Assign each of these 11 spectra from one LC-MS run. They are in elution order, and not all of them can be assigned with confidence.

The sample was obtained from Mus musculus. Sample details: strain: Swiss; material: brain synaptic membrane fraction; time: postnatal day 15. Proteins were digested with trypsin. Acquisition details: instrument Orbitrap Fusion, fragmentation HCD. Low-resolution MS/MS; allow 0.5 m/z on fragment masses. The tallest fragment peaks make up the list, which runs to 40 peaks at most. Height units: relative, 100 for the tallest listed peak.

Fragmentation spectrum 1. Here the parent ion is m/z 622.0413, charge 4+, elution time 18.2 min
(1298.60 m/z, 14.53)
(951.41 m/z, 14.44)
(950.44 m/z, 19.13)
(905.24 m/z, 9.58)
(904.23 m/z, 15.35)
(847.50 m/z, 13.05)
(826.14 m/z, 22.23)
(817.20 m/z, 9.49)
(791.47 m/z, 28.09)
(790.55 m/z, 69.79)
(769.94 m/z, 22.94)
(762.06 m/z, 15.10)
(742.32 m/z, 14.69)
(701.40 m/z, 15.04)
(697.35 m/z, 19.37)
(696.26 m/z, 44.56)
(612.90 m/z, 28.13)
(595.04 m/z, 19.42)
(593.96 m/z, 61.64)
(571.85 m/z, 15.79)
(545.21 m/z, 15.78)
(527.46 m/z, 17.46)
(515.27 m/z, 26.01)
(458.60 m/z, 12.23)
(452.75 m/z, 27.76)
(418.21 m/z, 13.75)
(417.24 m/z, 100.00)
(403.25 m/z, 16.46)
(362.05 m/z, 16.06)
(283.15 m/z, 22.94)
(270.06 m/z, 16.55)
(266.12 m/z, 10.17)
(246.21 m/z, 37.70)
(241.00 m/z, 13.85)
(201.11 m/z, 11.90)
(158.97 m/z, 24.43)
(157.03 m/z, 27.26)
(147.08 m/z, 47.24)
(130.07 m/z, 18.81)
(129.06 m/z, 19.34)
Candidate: HQEETAHAPGQPLHCSTGSPGDVK via the M+2 peak (firm)
Modified residues: none; Calculated mass: 2482.1295 Da; Explained intensity: 60%; Measured neutral mass: 2484.136 Da (M+2 peak)
Fragment ions: 147.08 y1+, 246.21 y2+, 418.21 y4+, 515.27 y5+, 847.50 y9+, 950.44 y10+, 790.55 y16++, 527.46 y16+++, 826.14 y17++, 266.12 b2+, 696.26 b6+, 417.24 b7++, 452.75 b8++, 593.96 b11++, 129.06 y1-H2O+, 742.32 y8-H2O+ or y15++, 697.35 b6+ isotope, 951.41 y10+ isotope

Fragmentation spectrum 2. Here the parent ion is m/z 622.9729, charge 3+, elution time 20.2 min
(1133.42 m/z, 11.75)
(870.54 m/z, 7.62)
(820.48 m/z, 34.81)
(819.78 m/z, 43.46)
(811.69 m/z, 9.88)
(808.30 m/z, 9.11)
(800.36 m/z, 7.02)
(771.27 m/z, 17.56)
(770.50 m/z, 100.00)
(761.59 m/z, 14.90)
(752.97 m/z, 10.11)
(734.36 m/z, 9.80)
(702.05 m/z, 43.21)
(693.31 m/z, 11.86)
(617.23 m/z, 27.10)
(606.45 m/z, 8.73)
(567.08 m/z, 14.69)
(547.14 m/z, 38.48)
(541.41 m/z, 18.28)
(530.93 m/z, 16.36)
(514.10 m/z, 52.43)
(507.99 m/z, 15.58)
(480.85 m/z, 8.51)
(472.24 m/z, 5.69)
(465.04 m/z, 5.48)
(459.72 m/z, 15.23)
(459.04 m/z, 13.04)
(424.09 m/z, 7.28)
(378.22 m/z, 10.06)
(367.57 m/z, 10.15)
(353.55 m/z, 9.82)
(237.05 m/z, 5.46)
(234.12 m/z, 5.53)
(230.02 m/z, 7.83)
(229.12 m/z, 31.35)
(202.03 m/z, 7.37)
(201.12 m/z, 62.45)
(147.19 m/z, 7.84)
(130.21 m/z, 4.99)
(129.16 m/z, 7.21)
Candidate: DLVHRLPGGN[+0.9840]NSNNSGSK (tentative) / DLVHRLPGGNN[+0.9840]SNNSGSK (speculative)
Too few site-determining ions to place the modification firmly.
Measured neutral mass: 1865.897 Da
Fragment ions for the first candidate: 147.19 y1+, 234.12 y2+, 378.22 y4+, 606.45 y6+, 693.31 y7+, 1133.42 y12+, 567.08 y12++, 702.05 y14++, 770.50 y15++, 514.10 y15+++, 819.78 y16++, 547.14 y16+++, 229.12 b2+, 734.36 b6+, 367.57 b6++, 530.93 b10++, 129.16 y1-H2O+, 761.59 y15-H2O++, 870.54 b8-H2O+, 808.30 b16-H2O++, 201.12 a2+, 617.23 parent-H2O+++

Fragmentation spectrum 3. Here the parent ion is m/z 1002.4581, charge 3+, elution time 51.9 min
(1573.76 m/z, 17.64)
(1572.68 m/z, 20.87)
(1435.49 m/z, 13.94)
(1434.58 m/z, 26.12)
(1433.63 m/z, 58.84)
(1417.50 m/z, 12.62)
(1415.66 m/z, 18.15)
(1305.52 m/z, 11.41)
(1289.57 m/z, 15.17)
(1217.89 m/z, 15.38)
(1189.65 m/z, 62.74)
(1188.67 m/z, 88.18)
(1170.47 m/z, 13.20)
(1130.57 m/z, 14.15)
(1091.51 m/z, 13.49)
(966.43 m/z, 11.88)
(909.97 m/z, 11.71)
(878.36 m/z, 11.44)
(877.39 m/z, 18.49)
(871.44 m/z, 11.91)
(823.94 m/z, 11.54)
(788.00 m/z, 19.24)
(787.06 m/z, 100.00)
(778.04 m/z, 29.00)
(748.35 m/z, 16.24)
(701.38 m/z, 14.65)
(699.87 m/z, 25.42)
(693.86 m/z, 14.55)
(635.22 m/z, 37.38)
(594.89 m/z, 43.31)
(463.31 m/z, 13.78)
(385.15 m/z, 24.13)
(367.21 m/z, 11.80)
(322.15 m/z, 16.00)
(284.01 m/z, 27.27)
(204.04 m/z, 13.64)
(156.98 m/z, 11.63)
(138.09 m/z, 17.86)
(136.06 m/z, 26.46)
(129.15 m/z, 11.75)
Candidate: AHLTYN[+0.9840]GNSGNSSEPGETPTLELGDQTSK (tentative) / AHLTYNGNSGN[+0.9840]SSEPGETPTLELGDQTSK (speculative)
Too few site-determining ions to place the modification firmly.
Measured neutral mass: 3004.352 Da
Fragment ions for the first candidate: 463.31 y4+, 635.22 y6+, 748.35 y7+, 877.39 y8+, 1091.51 y10+, 1188.67 y11+, 594.89 y11++, 1289.57 y12+, 1572.68 y15+, 787.06 y15++, 322.15 b3+, 701.38 b6+, 1130.57 b11+, 1433.63 b14+, 129.15 y1-H2O+, 1170.47 y11-H2O+, 778.04 y15-H2O++, 136.06 immonium Y, 878.36 y8+ isotope, 1189.65 y11+ isotope, 1434.58 b14+ isotope, 1573.76 y15+ isotope

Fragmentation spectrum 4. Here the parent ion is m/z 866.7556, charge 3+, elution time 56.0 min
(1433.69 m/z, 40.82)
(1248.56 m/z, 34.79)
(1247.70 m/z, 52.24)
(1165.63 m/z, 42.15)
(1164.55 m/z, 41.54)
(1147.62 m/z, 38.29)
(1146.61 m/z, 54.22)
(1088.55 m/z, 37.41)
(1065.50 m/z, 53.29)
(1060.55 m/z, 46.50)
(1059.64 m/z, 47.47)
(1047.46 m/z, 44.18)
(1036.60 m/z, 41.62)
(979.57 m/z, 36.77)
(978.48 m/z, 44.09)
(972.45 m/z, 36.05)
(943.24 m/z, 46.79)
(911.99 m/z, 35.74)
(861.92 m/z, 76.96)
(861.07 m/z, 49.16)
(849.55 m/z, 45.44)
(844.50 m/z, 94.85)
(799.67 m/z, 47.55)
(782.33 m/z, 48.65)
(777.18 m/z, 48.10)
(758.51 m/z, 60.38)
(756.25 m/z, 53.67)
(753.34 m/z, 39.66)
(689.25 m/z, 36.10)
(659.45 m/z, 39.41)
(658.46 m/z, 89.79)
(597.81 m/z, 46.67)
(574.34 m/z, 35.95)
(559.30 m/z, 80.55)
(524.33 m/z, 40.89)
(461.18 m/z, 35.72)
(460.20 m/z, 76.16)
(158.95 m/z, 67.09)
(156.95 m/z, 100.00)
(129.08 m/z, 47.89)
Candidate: RQMASFQESVGETSSQSVVVAVDR via the M+1 peak (tentative) / RQMASFQESVGETSSQ[+0.9840]SVVVAVDR (tentative)
A deamidated peptide is hard to tell from a heavier isotope of the unmodified one.
Measured neutral mass: 2597.245 Da (M+1 peak)
Fragment ions for the first candidate: 460.20 y4+, 559.30 y5+, 658.46 y6+, 844.50 y8+, 972.45 y9+, 1059.64 y10+, 1146.61 y11+, 1247.70 y12+, 689.25 y13++, 1433.69 y14+, 574.34 b5+, 849.55 b7+, 978.48 b8+, 1065.50 b9+, 1164.55 b10+, 129.08 a1+, 659.45 y6+ isotope, 1147.62 y11+ isotope, 1248.56 y12+ isotope

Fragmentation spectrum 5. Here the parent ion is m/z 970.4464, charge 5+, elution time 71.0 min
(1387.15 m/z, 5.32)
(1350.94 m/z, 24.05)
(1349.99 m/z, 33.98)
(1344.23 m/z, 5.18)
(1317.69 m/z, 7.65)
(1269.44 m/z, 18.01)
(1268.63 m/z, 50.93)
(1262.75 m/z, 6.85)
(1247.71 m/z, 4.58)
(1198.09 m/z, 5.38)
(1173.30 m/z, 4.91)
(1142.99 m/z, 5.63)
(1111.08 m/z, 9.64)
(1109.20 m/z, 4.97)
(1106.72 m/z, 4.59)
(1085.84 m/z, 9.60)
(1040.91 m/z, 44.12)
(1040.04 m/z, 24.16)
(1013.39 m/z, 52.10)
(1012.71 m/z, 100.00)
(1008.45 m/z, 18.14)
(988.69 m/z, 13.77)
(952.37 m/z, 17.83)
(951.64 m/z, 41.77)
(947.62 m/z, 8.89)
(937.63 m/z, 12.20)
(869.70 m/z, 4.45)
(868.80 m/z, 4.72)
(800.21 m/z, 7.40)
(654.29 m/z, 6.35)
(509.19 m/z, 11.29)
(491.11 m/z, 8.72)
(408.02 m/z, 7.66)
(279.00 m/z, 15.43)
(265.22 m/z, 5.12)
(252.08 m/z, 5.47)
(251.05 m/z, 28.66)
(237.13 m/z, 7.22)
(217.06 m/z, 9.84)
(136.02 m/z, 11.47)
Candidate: DYETYQPFPNSTRNYDESFFEDQVHHRPPASEYTMHLGLK via the M+2 peak (good)
Modified residues: none; Calculated mass: 4845.1830 Da; Explained intensity: 34%; Measured neutral mass: 4847.196 Da (M+2 peak)
Fragment ions: 868.80 y15++, 937.63 y16++, 1173.30 y20++, 952.37 y24+++, 1198.09 y30+++, 1268.63 y32+++, 279.00 b2+, 408.02 b3+, 509.19 b4+, 800.21 b6+, 491.11 b4-H2O+, 654.29 b5-H2O+, 251.05 a2+, 1349.99 b33+++ or y34+++, 136.02 immonium Y

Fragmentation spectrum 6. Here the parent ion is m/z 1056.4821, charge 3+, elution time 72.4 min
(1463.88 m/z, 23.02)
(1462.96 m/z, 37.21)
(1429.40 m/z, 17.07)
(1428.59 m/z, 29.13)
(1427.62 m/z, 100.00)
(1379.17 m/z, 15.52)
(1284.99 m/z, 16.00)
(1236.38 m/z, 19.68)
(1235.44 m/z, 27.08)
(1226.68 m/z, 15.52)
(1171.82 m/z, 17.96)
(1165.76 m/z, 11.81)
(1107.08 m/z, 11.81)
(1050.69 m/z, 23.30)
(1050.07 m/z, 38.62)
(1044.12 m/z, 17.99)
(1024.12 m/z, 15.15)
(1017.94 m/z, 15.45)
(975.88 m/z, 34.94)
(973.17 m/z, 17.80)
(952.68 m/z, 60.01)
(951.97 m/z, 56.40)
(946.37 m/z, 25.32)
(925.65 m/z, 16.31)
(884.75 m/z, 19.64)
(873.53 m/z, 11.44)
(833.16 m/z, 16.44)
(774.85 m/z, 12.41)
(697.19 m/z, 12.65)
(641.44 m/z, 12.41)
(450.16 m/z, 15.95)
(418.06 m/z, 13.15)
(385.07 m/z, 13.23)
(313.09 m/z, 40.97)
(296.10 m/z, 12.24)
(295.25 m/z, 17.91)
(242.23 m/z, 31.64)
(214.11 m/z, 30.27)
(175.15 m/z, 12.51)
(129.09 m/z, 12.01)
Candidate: QLAPGMVQQMQSVCSDCN[+0.9840]GEGEVINEKDR via the M+1 peak (fair)
Measured neutral mass: 3166.424 Da (M+1 peak)
Fragment ions: 175.15 y1+, 418.06 y3+, 873.53 y7+, 884.75 y16++, 1171.82 y21++, 1235.44 y22++, 1284.99 y23++, 1379.17 y25++, 1427.62 y26++, 1462.96 y27++, 975.88 y27+++, 242.23 b2+, 313.09 b3+, 697.19 b7+, 1226.68 y22-H2O++, 295.25 b3-H2O+, 450.16 b5-NH3+, 214.11 a2+, 925.65 y17-H2O++ or a9+, 1050.07 parent-H2O+++

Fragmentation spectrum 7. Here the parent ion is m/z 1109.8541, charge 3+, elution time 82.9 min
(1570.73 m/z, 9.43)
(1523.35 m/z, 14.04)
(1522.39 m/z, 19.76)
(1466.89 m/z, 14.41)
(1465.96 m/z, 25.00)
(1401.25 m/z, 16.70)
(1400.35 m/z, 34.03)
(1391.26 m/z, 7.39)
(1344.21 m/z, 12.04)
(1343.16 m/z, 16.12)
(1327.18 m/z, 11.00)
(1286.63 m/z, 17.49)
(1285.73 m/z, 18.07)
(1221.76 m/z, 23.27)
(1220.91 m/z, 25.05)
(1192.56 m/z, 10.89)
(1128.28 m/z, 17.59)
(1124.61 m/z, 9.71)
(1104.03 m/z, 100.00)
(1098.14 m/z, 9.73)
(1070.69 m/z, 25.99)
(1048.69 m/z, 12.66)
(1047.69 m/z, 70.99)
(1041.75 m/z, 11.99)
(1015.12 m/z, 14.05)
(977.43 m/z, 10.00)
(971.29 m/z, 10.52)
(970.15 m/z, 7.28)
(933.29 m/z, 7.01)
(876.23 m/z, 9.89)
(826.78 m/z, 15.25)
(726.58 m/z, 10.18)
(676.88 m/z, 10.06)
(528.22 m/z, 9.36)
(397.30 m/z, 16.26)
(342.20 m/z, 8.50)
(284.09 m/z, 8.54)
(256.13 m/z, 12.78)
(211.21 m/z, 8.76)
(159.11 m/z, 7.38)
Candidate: WPLMNDEGEDNSSTVSIVGRPVAVSCSYTGR via the M+1 peak (firm)
Modified residues: none; Calculated mass: 3325.5343 Da; Explained intensity: 54%; Measured neutral mass: 3326.540 Da (M+1 peak)
Fragment ions: 676.88 y13++, 726.58 y14++, 826.78 y16++, 876.23 y17++, 970.15 y19++, 1070.69 y21++, 1128.28 y22++, 1220.91 y24++, 1285.73 y25++, 1343.16 y26++, 1400.35 y27++, 1465.96 y28++, 1522.39 y29++, 1570.73 y30++, 1047.69 y30+++, 284.09 b2+, 397.30 b3+, 528.22 b4+, 1391.26 y27-H2O++, 256.13 a2+, 1192.56 b22++ or y23++

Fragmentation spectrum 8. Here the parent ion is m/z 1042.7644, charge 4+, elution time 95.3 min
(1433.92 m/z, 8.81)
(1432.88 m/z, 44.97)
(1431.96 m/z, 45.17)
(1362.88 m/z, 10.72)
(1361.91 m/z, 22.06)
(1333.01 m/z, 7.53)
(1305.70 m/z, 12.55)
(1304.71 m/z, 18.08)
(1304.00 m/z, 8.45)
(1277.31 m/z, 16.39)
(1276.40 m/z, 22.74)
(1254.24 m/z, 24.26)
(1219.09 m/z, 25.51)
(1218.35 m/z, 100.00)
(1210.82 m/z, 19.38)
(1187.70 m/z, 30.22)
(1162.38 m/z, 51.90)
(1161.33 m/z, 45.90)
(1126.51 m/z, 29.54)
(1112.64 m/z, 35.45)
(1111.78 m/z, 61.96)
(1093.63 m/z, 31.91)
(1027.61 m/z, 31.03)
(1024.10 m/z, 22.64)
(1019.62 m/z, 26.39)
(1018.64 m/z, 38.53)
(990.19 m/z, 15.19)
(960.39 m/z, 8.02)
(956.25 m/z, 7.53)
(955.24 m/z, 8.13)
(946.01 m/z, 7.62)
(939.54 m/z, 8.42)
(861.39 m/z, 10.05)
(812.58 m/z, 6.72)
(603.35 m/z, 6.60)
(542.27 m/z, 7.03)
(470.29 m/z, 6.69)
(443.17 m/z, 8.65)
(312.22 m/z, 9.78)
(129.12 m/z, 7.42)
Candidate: KSPASTFALSSQVPDVMVVGEPTLMGGEFGDEDERLITR via the M+2 peak (tentative)
Measured neutral mass: 4167.028 Da (M+2 peak)
Fragment ions: 1018.64 y18++, 1111.78 y20++, 1161.33 y21++, 1210.82 y22++, 1276.40 y23++, 1431.96 y26++, 955.24 y26+++, 1126.51 y31+++, 603.35 b12++, 1304.71 b13+, 1187.70 b12-H2O+, 1305.70 b13+ isotope

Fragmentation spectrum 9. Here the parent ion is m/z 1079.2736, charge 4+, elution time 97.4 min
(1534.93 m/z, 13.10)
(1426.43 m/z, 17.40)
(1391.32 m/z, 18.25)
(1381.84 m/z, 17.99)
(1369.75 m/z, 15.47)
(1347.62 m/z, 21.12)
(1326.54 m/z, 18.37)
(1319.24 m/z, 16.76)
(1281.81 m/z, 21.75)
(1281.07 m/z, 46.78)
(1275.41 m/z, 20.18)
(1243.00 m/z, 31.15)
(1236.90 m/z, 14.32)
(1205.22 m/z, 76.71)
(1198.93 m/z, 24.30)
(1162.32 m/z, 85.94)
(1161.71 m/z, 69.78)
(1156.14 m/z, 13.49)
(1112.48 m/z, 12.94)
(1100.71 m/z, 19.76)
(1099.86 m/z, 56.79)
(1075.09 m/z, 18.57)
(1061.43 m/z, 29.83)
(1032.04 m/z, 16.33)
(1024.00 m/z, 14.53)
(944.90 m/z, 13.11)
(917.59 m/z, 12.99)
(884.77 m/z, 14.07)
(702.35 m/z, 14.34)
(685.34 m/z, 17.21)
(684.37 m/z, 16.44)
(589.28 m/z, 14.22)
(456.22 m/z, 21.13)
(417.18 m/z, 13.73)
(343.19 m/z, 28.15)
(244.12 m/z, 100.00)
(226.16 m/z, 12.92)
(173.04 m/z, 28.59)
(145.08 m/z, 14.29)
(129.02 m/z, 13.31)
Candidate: TATSLDLEWDNSEAEAQEYKVVYSTLAGEQYHEVLVPK via the M+1 peak (fair) / TATSLDLEWDNSEAEAQ[+0.9840]EYKVVYSTLAGEQYHEVLVPK (speculative)
A deamidated peptide is hard to tell from a heavier isotope of the unmodified one.
Measured neutral mass: 4313.065 Da (M+1 peak)
Fragment ions for the first candidate: 244.12 y2+, 343.19 y3+, 684.37 y6+, 1112.48 y9+, 1369.75 y12+, 917.59 y16++, 1162.32 y20++, 1326.54 y23++, 884.77 y23+++, 1426.43 y25++, 1061.43 y28+++, 1099.86 y29+++, 1161.71 y30+++, 1347.62 y35+++, 173.04 b2+, 589.28 b6+, 702.35 b7+, 129.02 y1-H2O+, 226.16 y2-H2O+, 1281.81 y22-H2O++, 1381.84 y24-H2O++, 145.08 a2+, 456.22 y4+ or b5-H2O+, 685.34 y12++ or b7-NH3+

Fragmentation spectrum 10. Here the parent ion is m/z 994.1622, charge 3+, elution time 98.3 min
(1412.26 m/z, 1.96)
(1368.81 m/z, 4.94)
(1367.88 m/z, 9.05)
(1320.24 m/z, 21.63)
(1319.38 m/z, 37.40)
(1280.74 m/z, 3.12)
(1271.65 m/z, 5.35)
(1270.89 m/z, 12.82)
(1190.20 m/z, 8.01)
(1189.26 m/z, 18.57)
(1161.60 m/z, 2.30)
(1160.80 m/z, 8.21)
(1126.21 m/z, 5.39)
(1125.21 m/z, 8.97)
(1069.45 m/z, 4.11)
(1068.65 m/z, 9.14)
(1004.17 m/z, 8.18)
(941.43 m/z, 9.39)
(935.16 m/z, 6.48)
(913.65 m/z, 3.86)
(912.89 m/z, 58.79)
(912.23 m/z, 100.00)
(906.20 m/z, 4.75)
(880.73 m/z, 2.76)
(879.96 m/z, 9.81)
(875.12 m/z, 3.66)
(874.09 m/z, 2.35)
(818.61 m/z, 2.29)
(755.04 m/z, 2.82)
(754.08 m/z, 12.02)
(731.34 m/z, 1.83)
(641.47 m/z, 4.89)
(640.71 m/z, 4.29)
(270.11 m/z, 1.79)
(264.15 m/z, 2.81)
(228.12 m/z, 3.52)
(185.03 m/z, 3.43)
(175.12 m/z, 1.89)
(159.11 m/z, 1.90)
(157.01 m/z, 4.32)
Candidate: ASSPPYGALEEELEPEPSAFSFLSLRR via the M+1 peak (firm)
Modified residues: none; Calculated mass: 2978.4662 Da; Explained intensity: 64%; Measured neutral mass: 2979.465 Da (M+1 peak)
Fragment ions: 175.12 y1+, 1280.74 y11+, 640.71 y11++, 754.08 y13++, 818.61 y14++, 875.12 y15++, 1004.17 y17++, 1068.65 y18++, 1125.21 y19++, 1160.80 y20++, 1189.26 y21++, 1270.89 y22++, 1319.38 y23++, 879.96 y23+++, 1367.88 y24++, 912.23 y24+++, 941.43 y25+++, 159.11 b2+, 731.34 b8+, 228.12 b3-H2O+

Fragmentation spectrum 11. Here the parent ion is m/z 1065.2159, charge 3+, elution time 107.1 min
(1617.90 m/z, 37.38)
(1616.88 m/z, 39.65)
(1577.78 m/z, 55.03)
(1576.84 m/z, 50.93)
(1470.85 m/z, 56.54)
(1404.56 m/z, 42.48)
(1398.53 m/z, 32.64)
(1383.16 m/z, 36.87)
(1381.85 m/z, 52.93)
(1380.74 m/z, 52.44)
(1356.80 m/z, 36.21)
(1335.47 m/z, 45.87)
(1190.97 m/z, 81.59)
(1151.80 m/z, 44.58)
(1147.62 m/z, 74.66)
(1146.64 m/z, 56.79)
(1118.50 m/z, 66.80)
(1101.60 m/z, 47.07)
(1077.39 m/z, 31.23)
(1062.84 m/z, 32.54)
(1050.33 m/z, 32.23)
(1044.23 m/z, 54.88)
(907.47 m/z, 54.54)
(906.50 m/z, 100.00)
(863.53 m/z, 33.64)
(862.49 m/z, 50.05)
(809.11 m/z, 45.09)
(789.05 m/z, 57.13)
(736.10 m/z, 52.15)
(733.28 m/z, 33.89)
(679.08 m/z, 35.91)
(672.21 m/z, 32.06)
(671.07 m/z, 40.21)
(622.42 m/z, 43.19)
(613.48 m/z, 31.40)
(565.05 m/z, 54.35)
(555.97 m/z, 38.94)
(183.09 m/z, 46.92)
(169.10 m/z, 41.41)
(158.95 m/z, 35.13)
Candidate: RYVWQGPTSAPILFPVTEEDPILSSFSR via the M+1 peak (good)
Modified residues: none; Calculated mass: 3191.6291 Da; Explained intensity: 44%; Measured neutral mass: 3192.626 Da (M+1 peak)
Fragment ions: 906.50 y8+, 1380.74 y12+, 1576.84 y14+, 789.05 y14++, 862.49 y15++, 733.28 b5+, 1146.64 b10+, 622.42 b11++, 1356.80 b12+, 679.08 b12++, 1616.88 b14+, 809.11 b14++, 158.95 immonium W, 907.47 y8+ isotope, 1381.85 y12+ isotope, 1577.78 y14+ isotope, 1617.90 b14+ isotope